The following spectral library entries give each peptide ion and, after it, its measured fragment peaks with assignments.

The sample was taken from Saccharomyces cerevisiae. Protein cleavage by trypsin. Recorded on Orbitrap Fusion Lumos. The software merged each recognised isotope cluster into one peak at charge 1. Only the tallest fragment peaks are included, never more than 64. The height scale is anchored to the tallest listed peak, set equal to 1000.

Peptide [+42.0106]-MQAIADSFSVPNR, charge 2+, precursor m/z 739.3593
181.337,24
185.165,45
197.128,37 (VP internal)
199.181,26
200.103,62 (QA internal)
200.140,55
211.144,39
212.104,34 (PN internal)
259.215,27
282.179,28
296.159,24
299.536,25
302.117,610 (b2)
305.984,27
308.773,27
313.189,29 (QAI internal)
369.189,77 (y3-NH3)
373.154,842 (b3)
386.215,713 (y3)
457.664,26
485.283,120 (y4)
486.238,330 (b4)
555.281,30
557.275,74 (b5)
572.315,124 (y5)
575.291,44
643.829,33 (y12-H2O(2+))
719.385,102 (y6)
730.459,30
806.416,343 (y7)
921.443,437 (y8)
961.482,30
972.536,30
974.466,69 (y9-H2O)
992.479,1000 (y9)
1005.302,35
1079.617,38
1105.562,377 (y10)
1176.600,143 (y11)
1186.598,41
Chance of being right: 0.99

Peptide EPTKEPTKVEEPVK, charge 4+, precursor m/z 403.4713
181.097,283
182.045,376
195.113,114
197.129,106
199.071,154
199.108,82 (a2)
201.123,109
209.092,218 (b2-H2O)
212.139,157
218.150,182
219.080,727
229.142,276
230.114,105
230.150,617
240.134,274
246.181,213 (y2)
247.075,160
263.070,173
289.188,159
310.141,82 (b3-H2O)
311.172,198
327.203,108 (PTK internal)
343.235,661 (y3)
360.225,141
366.709,95
417.232,121
420.225,121
420.994,92
436.737,97
437.745,180
438.239,269 (b4-H2O)
439.268,106
454.266,215 (y4-H2O)
457.278,1000
465.268,92 (y8(2+))
537.302,120
549.269,191
567.278,333 (b5-H2O)
585.373,247
601.320,285 (y5)
606.311,232
668.409,86
682.379,79 (y6-H2O)
684.359,96 (PTKVEE internal)
693.343,301
700.389,426 (y6)
716.417,79
826.480,311
828.484,198 (y7)
856.472,148
879.506,198
890.476,173
897.517,317
927.509,151
929.534,172 (y8)
945.520,314
961.514,473
974.534,127
1026.585,505 (y9)
1103.577,114
1108.544,112
1119.606,134
1137.617,247 (y10-H2O)
1143.584,154
Chance of being right: 0.99

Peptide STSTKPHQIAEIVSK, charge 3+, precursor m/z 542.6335
183.149,85
187.090,244
189.087,291 (b2)
197.129,52
199.180,98
201.087,50 (AE internal)
213.087,64
230.150,60 (TK internal)
234.145,364 (y2)
235.093,245
235.120,94 (PH internal)
240.098,52
263.089,143
290.146,81
314.171,79 (IAE internal)
333.213,137 (y3)
340.180,57
379.205,53
434.222,69 (b8(2+))
435.259,81 (y8-H2O(2+))
446.299,91 (y4)
496.763,63
512.791,84 (y9(2+))
516.314,74
531.291,50
534.757,66
553.309,56
555.247,68
571.251,95
575.336,71 (y5)
589.333,135
601.308,57
625.367,60 (y11(2+))
646.378,251 (y6)
668.326,64
690.379,270
711.396,83
739.375,92 (b7)
748.375,78
759.462,197 (y7)
769.930,47 (y14(2+))
789.430,52
821.419,592
825.432,71
860.412,133
887.523,83 (y8)
888.506,86
898.422,63
902.468,97
952.461,183
972.420,52
980.519,106 (b9)
992.521,135
1002.975,51
1065.535,87
1084.609,267
1105.600,59
1121.633,767 (y10)
1180.598,248 (b11)
1204.669,172
1304.559,126
1350.776,184 (y12)
1384.765,112
1437.809,1000 (y13)
Chance of being right: 0.99

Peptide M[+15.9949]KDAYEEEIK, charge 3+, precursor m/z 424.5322
187.144,86
195.077,110
199.108,113
200.139,173
201.124,112
212.139,159 (b2-CH4SO)
215.139,108
217.082,94
217.137,96
223.108,99
225.098,300
226.082,128
226.118,90
227.103,91
241.082,381
242.186,131 (y2-H2O)
244.166,361
244.628,106
246.182,104
254.110,185
258.626,134
259.093,311
260.197,809 (y2)
272.172,183
276.629,130
290.626,263
299.139,345
340.126,124
343.161,181
343.683,409
346.103,107
355.199,208
370.125,197 (EEE-H2O internal)
371.230,232 (y3-H2O)
373.154,109 (b3-H2O)
388.136,212 (EEE internal)
389.238,138 (y3)
391.164,247 (b3)
398.204,190 (b4-CH4SO)
415.225,148
460.220,208
462.202,521 (b4)
471.238,246
500.273,180 (y4-H2O)
509.208,360
518.284,837 (y4)
521.573,99
533.272,653
561.268,91 (b5-CH4SO)
606.306,88
609.912,86
611.304,148
625.267,194 (b5)
629.316,891 (y5-H2O)
647.326,1000 (y5)
678.812,204
686.361,314
715.375,167
765.417,88
799.443,527
844.418,228
1004.880,90
1005.024,109
1005.148,114
Chance of being right: 0.99